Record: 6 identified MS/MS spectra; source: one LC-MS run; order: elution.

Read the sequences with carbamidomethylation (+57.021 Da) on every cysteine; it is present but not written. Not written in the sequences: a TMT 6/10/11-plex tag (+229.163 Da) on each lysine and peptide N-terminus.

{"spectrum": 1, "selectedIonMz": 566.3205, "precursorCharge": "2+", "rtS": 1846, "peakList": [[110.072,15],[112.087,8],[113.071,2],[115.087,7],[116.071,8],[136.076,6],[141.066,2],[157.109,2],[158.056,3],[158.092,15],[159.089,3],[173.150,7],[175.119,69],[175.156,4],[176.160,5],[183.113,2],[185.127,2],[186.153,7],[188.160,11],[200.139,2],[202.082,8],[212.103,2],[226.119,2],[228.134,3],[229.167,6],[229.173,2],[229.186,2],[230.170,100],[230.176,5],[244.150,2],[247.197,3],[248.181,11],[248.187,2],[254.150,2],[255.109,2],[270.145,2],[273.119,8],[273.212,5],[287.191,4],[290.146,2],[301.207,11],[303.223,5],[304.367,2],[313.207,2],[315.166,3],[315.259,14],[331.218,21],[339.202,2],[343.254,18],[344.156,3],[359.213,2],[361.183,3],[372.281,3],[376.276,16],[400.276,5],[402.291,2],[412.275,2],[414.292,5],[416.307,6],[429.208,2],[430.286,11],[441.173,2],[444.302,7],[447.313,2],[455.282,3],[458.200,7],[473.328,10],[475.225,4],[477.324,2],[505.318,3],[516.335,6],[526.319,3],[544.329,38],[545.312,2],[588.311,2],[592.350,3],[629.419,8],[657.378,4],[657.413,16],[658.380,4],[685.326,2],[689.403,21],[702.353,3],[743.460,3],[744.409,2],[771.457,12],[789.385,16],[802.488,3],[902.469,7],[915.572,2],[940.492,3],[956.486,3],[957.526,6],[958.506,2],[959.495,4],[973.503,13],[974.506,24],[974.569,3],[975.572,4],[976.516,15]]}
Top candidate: LSNLNADR (99%)
Chemical formula: C44[13C]4H83N14[15N]O16
Share of listed intensity explained: 51%
What each peak is:
R-NH3 immonium	112.09
y1-H2O	157.11
y1-NH3	158.09
y1	175.12
cleaved tag	230.17
y2-NH3	273.12
y2	290.15
SNL internal	315.17
a1	315.26
b1	343.25
y3-NH3	344.16
y3	361.18
a2	402.29
b2-H2O	412.28
SNLN internal	429.21
b2	430.29
y4-NH3	458.20
y4	475.23
a3	516.34
b3-H2O	526.32
b3	544.33
y5	588.31
a4	629.42
b4	657.41
y6-NH3	685.33
y6	702.35
a5	743.46
b5	771.46
y7	789.39
b7-NH3	940.49
b7	957.53

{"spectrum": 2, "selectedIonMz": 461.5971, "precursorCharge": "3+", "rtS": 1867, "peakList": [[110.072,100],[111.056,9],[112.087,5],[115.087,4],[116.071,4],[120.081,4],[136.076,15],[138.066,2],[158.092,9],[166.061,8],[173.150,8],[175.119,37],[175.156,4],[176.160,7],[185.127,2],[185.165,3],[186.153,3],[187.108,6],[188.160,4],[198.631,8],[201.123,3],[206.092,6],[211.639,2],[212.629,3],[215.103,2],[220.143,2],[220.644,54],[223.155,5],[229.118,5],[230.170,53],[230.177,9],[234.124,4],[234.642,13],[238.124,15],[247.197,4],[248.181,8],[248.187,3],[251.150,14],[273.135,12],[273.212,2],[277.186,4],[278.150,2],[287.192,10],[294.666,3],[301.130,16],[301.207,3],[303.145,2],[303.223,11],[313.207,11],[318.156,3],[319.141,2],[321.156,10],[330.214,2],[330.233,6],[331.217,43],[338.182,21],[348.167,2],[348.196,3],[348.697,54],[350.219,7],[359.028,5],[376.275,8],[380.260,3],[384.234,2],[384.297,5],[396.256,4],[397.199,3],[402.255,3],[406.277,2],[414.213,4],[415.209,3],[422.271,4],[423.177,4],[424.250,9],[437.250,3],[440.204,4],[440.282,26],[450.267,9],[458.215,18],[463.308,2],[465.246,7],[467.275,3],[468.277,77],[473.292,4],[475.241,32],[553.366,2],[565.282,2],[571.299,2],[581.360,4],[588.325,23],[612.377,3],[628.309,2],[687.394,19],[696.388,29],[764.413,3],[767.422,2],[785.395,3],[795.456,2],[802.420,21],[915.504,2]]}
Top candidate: THIDVIHYR (99%)
Chemical formula: C60[13C]4H100N17[15N]O16
Share of listed intensity explained: 72%
What each peak is:
H immonium	110.07
R-NH3 immonium	112.09
Y immonium	136.08
y1-NH3	158.09
y1	175.12
DV-CO internal	187.11
ID-CO internal	201.12
DV internal	215.10
HI-CO internal	223.16
ID internal	229.12
cleaved tag	230.17
b2^2+	234.64
y3^2+	238.12
HI internal	251.15
HY-CO internal	273.14
y4^2+	294.67
HY internal	301.13
a1	303.22
y2-NH3	321.16
b1	331.22
y2	338.18
b4^2+	348.70
VIH internal	350.22
IHY internal	414.21
a2	440.28
b2-H2O	450.27
y3-NH3	458.22
HIDV internal	465.25
b2	468.28
y3	475.24
a3	553.37
y4-NH3	571.30
b3	581.36
y4	588.33
y5	687.39
b4	696.39
y6-NH3	785.40
b5	795.46
y6	802.42
y7	915.50

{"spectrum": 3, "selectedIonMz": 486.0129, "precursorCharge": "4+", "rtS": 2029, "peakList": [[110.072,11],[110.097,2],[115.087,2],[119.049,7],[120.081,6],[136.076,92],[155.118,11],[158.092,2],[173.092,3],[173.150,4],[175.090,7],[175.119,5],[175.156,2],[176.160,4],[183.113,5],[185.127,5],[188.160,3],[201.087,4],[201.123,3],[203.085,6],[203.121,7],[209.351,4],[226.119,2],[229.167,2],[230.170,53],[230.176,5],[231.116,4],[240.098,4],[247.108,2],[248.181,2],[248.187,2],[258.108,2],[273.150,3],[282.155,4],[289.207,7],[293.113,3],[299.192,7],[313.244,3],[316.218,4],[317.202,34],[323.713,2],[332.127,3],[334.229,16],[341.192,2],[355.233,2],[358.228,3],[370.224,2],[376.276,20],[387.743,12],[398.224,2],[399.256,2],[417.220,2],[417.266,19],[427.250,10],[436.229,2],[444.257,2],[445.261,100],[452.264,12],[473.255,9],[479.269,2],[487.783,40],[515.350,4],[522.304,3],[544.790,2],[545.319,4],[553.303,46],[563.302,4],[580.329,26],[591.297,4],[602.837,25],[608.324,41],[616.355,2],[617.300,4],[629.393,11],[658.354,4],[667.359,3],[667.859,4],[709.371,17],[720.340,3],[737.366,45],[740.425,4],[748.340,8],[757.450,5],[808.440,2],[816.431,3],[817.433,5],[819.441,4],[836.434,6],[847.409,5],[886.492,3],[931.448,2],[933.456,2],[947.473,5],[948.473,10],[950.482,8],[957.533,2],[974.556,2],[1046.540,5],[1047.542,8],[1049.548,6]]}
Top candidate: SQYEVMAEQNRK (99%)
Chemical formula: C77[13C]8H139N21[15N]2O26S
Share of listed intensity explained: 74%
What each peak is:
Y immonium	136.08
AE-CO internal	173.09
MA-CO internal	175.09
AE internal	201.09
MA internal	203.09
VM-CO internal	203.12
cleaved tag	230.17
VM internal	231.12
EQ-H2O internal	240.10
EQ internal	258.11
a1	289.21
YE internal	293.11
b1	317.20
y3^2+	323.71
MAE internal	332.13
y1	376.28
y4^2+	387.74
a2	417.27
b2-H2O	427.25
b2	445.26
y5^2+	452.26
y6-NH3^2+	479.27
y6^2+	487.78
y2-NH3	515.35
y7-NH3^2+	544.79
y7^2+	553.30
a3	580.33
b3-NH3	591.30
y8^2+	602.84
b3	608.32
y3-NH3	629.39
y9-H2O^2+	658.35
y9^2+	667.36
y9^2+ isotope	667.86
a4	709.37
b4-NH3	720.34
b4	737.37
y4-NH3	757.45
a5	808.44
b5	836.43
y5-NH3	886.49
y6-NH3	957.53
y6	974.56

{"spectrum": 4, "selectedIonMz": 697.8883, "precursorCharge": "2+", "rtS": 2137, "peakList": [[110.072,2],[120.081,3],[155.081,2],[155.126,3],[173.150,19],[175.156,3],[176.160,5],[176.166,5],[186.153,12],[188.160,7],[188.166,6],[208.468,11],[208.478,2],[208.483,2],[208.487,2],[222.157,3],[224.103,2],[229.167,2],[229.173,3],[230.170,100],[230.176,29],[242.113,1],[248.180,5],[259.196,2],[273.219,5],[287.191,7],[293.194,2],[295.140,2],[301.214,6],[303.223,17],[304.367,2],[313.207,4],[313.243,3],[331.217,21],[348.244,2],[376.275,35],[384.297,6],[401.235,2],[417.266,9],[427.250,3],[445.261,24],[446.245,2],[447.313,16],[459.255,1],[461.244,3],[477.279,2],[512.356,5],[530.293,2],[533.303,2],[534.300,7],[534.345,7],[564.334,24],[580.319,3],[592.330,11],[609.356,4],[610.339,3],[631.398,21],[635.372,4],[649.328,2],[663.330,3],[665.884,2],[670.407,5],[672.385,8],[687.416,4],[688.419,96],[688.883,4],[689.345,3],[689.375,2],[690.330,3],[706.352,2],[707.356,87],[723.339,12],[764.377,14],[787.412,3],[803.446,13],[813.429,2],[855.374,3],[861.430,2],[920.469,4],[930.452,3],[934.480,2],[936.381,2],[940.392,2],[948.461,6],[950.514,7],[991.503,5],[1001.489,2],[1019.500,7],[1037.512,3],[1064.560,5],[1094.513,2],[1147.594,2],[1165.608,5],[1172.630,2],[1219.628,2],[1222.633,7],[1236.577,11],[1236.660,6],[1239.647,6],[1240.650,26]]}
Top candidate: TNFDGPSAK (99%)
Chemical formula: C56[13C]8H101N13[15N]2O19
Share of listed intensity explained: 64%
What each peak is:
F immonium	120.08
GP internal	155.08
GPS-H2O internal	224.10
cleaved tag	230.17
GPS internal	242.11
a1	303.22
b1	331.22
y1	376.28
a2	417.27
b2-H2O	427.25
b2	445.26
y2	447.31
y3	534.35
a3	564.33
b3	592.33
y4	631.40
y5-H2O	670.41
y5	688.42
prec-H2O^2+	688.88
b4-H2O	689.35
prec-NH3^2+	689.38
b4-NH3	690.33
b4	707.36
b5	764.38
y6	803.45
b6	861.43
a7	920.47
b7-H2O	930.45
b7	948.46
y7	950.51
a8	991.50
b8-H2O	1001.49
b8	1019.50
y8	1064.56

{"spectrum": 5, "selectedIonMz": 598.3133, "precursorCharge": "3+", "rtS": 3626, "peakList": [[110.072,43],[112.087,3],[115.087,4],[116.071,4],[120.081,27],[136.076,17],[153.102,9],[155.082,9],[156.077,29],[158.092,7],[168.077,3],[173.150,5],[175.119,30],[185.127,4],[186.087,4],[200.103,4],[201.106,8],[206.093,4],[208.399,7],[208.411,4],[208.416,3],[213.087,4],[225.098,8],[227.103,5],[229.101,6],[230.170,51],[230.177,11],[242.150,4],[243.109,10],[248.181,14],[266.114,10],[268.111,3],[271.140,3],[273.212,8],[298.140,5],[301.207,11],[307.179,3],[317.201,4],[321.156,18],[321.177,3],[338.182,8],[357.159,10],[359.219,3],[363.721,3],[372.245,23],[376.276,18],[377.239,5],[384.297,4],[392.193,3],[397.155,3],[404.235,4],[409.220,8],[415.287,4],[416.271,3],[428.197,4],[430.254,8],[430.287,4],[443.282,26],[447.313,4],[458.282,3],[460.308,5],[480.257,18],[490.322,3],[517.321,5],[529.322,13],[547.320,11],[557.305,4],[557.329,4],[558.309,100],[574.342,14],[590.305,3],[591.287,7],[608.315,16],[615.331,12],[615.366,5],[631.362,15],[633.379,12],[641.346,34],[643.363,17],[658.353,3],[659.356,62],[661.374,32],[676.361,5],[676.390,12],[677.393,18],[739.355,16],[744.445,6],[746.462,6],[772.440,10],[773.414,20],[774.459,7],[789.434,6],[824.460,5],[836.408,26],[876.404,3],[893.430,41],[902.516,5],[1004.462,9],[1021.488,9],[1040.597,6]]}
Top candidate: AAADTLQGPMQAAYR (99%)
Chemical formula: C74[13C]4H126N21[15N]O24S
Share of listed intensity explained: 55%
What each peak is:
R-NH3 immonium	112.09
Y immonium	136.08
GP internal	155.08
y1-NH3	158.09
y1	175.12
QG internal	186.09
QA internal	200.10
PM-CO internal	201.11
PM internal	229.10
cleaved tag	230.17
LQ internal	242.15
QAA internal	271.14
a1	273.21
b1	301.21
y2-NH3	321.16
y2	338.18
PMQ internal	357.16
b2	372.25
y3-NH3	392.19
y3	409.22
a3	415.29
PMQA internal	428.20
b3	443.28
y4	480.26
b4	558.31
y5-NH3	591.29
y5	608.32
a5	631.36
b5-H2O	641.35
b5	659.36
y6	739.36
a6	744.45
b6	772.44
y7	836.41
y8-NH3	876.40
y8	893.43
y9-NH3	1004.46
y9	1021.49

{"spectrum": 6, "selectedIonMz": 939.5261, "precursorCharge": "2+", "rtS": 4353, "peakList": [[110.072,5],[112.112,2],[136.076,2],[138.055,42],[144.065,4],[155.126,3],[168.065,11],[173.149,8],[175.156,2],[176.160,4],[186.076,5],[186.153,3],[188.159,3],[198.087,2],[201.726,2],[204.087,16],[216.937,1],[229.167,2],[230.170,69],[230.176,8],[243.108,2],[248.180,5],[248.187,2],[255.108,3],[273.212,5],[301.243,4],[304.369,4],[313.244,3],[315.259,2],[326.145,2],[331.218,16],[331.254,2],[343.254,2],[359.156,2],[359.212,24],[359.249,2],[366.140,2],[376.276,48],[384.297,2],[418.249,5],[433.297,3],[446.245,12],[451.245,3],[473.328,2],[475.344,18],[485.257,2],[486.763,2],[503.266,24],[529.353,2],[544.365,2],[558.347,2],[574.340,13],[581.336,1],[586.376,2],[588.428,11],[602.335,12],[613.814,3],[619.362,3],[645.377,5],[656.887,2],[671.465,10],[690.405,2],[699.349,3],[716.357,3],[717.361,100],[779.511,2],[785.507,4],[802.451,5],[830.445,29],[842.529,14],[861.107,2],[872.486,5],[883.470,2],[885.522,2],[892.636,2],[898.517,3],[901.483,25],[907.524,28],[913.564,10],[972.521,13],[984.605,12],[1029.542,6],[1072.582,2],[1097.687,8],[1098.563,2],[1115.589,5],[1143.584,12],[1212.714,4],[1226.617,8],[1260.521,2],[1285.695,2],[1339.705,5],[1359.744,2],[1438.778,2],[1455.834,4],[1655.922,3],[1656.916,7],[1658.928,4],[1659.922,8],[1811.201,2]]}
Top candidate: ESGVDIAAGNM[Oxidation]LVK (99%)
Chemical formula: C75[13C]8H142N18[15N]2O26S
Share of listed intensity explained: 70%
What each peak is:
cleaved tag	230.17
AGN internal	243.11
a1	331.22
SGVD internal	359.16
b1	359.21
y1-NH3	359.25
y1	376.28
a2	418.25
b2	446.25
y2	475.34
b3-H2O	485.26
b3	503.27
a4	574.34
y3	588.43
b4	602.34
y4-CH4SO	671.47
b5-H2O	699.35
b5	717.36
y5-CH4SO	785.51
a6	802.45
b6	830.45
y6-CH4SO	842.53
b7-H2O	883.47
b7	901.48
prec-CH4SO^2+	907.52
y7-CH4SO	913.56
b8	972.52
y8-CH4SO	984.61
b9	1029.54
y9-CH4SO	1097.69
a10	1115.59
b10	1143.58
y10-CH4SO	1212.71
b11-CH4SO	1226.62
b12-CH4SO	1339.71
b13-CH4SO	1438.78
y13-CH4SO	1455.83

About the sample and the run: Sampled organism(s): Homo sapiens. Recorded for this sample: run type: fraction series; material: cells; fraction: 4. Digestion of the proteins employed trypsin. Acquired on Q Exactive HF with HCD.